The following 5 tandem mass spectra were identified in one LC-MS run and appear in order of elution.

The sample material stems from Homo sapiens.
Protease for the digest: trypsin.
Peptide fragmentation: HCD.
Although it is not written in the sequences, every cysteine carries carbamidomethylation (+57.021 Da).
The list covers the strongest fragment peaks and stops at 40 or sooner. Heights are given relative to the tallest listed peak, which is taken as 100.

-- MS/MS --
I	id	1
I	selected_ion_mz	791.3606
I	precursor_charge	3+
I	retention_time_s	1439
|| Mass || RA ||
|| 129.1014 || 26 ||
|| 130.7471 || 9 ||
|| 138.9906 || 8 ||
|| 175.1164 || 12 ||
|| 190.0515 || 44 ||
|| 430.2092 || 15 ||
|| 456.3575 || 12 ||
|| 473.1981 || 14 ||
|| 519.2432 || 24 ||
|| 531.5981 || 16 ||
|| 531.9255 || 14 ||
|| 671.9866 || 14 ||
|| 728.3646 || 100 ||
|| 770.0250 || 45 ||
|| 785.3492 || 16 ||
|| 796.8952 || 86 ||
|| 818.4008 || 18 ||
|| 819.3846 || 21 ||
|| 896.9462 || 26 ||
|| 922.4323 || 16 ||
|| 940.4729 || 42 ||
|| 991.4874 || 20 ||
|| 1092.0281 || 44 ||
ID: (+42.01)-M(+15.99)DSTSSLHGSSLHRPSTEQTR (fairly confident)
PTMs: acetylation on the N-terminus and oxidation on M1 | Molecular formula: C94H154N32O38S | Precursor error: -9.4 ppm | Share of listed intensity explained: 61% | Neutral mass: 2371.060 Da
Peak identities: y1 175.1164, y7 818.4008, y13++ 728.3646, y14++ 796.8952, y16++ 896.9462, y17++ 940.4729, y20++ 1092.0281, b1 190.0515, parent-H2O+++ 785.3492

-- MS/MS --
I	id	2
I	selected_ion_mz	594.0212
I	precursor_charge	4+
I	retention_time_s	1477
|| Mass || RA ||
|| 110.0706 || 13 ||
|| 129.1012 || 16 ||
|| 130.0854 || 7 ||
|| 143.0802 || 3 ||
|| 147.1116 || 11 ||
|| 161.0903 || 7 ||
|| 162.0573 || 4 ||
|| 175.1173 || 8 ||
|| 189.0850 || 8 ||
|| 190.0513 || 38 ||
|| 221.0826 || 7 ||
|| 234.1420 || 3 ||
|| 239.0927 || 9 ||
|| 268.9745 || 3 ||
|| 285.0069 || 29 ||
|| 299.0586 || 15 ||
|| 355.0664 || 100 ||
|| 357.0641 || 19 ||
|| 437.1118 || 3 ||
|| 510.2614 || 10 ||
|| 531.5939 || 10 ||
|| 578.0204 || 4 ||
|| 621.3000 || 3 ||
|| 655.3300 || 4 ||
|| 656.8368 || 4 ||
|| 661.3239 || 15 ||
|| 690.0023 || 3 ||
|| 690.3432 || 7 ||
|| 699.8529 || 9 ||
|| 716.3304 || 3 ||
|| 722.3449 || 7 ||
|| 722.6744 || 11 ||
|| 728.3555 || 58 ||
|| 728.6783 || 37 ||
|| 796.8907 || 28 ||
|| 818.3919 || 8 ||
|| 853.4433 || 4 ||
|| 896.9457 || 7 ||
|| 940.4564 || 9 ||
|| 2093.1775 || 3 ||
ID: (+43.01)-M(+15.99)DSTSSLHGSSLHRPSTEQTR (fairly confident)
PTMs: carbamylation on the N-terminus and oxidation on M1 | Molecular formula: C93H153N33O38S | Precursor error: -9.2 ppm | Share of listed intensity explained: 31% | Neutral mass: 2372.056 Da
Peak identities: y1 175.1173, y7 818.3919, y12++ 699.8529, y13++ 728.3555, y14++ 796.8907, y14+++ 531.5939, y15++ 853.4433, y16++ 896.9457, y17++ 940.4564, y19+++ 690.0023, parent-CH4SO++++ 578.0204, H immonium 110.0706, y19+++ iso1 690.3432

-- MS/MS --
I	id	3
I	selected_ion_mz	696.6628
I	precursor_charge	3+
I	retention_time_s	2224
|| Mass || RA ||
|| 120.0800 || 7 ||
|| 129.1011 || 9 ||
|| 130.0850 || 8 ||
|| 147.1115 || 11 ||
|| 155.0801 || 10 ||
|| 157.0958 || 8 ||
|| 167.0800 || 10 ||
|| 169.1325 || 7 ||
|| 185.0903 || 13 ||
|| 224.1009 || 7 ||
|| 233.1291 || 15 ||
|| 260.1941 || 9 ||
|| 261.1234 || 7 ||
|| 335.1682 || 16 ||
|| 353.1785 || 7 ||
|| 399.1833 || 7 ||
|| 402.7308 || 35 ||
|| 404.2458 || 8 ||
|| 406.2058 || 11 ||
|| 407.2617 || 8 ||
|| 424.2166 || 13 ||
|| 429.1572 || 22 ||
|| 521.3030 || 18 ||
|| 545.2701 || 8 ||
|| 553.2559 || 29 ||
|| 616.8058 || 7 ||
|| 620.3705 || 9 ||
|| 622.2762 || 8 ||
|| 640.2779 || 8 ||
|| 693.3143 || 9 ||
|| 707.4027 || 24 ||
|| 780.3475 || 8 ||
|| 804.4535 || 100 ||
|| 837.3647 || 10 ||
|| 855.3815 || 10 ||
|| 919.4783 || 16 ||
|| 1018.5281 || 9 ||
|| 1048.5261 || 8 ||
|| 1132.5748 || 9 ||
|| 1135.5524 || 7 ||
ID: PGPTAESASGPSEDPSVNFLK picked at isotope +1 (fairly confident)
PTMs: none | Molecular formula: C90H139N23O34 | Share of listed intensity explained: 87% | Neutral mass: 2086.967 Da (M+1 peak)
Peak identities: y1 147.1115, y2 260.1941, y3 407.2617, y4 521.3030, y5 620.3705, y6 707.4027, y7 804.4535, y7++ 402.7308, y8 919.4783, y9 1048.5261, y10 1135.5524, y11++ 616.8058, b2 155.0801, b4 353.1785, b5 424.2166, b6 553.2559, b10 855.3815, y1-H2O 129.1011, y1-NH3 130.0850, b4-H2O 335.1682, b5-H2O 406.2058, b7-H2O 622.2762, b8-H2O 693.3143, b9-H2O 780.3475, b10-H2O 837.3647, internal PS-CO 157.0958, internal PS-H2O 167.0800, internal PS 185.0903, internal PTAE 399.1833, internal PSED 429.1572, internal PSVNF 545.2701, F immonium 120.0800

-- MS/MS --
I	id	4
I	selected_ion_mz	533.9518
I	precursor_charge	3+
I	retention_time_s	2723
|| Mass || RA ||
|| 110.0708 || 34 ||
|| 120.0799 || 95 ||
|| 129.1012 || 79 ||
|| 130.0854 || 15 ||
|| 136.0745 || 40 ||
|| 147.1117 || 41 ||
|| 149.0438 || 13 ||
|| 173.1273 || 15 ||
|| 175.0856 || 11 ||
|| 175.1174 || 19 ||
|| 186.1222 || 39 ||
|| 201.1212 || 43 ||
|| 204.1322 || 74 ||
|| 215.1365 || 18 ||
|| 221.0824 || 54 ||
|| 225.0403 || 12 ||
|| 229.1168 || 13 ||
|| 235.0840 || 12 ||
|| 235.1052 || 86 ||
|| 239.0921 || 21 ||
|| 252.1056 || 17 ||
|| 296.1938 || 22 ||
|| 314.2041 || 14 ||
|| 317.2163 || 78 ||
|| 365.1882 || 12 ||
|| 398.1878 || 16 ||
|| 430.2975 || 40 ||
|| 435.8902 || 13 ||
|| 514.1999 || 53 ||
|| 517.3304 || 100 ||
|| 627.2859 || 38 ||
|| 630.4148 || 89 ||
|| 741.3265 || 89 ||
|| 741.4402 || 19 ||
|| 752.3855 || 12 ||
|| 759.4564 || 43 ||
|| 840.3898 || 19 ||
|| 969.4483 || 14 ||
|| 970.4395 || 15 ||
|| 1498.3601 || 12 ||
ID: DFNHINVELSLLGK picked at isotope +1 (fairly confident)
PTMs: none | Molecular formula: C72H115N19O22 | Share of listed intensity explained: 81% | Neutral mass: 1598.834 Da (M+1 peak)
Peak identities: y1 147.1117, y2 204.1322, y3 317.2163, y4 430.2975, y5 517.3304, y6 630.4148, y7 759.4564, b4 514.1999, b5 627.2859, b6 741.3265, b7 840.3898, y1-H2O 129.1012, y1-NH3 130.0854, y2-H2O 186.1222, y7-H2O 741.4402, a2 235.1052, internal LS-CO 173.1273, internal LS 201.1212, internal VE 229.1168, internal NH 252.1056, internal LSL-H2O 296.1938, internal LSL 314.2041, internal NHI 365.1882, H immonium 110.0708, F immonium 120.0799

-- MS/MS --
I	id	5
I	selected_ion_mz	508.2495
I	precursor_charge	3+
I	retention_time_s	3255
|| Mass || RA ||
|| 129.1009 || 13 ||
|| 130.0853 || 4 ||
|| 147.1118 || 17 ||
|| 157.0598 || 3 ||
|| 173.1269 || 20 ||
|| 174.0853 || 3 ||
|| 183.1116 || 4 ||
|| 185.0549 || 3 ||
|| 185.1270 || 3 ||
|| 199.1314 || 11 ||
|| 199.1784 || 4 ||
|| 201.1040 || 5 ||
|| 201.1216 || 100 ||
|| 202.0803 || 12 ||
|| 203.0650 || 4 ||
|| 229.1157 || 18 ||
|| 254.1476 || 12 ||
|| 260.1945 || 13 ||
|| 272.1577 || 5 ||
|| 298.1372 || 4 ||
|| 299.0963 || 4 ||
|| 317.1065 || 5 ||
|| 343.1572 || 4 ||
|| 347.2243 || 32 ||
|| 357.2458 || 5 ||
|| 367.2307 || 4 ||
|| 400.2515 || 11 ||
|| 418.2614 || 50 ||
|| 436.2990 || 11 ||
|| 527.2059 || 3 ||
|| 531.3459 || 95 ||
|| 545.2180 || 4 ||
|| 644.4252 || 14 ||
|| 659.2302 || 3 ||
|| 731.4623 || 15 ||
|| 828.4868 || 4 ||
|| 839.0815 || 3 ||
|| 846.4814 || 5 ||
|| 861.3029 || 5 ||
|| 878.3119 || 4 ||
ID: DLNSDMDSILASLK picked at isotope +1 (fairly confident)
PTMs: none | Molecular formula: C63H108N16O25S | Share of listed intensity explained: 85% | Neutral mass: 1521.727 Da (M+1 peak)
Peak identities: y1 147.1118, y2 260.1945, y3 347.2243, y4 418.2614, y5 531.3459, y6 644.4252, y7 731.4623, y8 846.4814, b2 229.1157, b3 343.1572, b5 545.2180, b8 878.3119, y1-H2O 129.1009, y1-NH3 130.0853, y4-H2O 400.2515, y8-H2O 828.4868, b5-H2O 527.2059, b6-NH3 659.2302, a2 201.1216, internal NS-CO 174.0853, internal SD-H2O 185.0549, internal LA 185.1270, internal NS 202.0803, internal SD 203.0650, internal LAS-H2O 254.1476, internal LAS 272.1577, internal NSD-H2O 299.0963, internal NSD 317.1065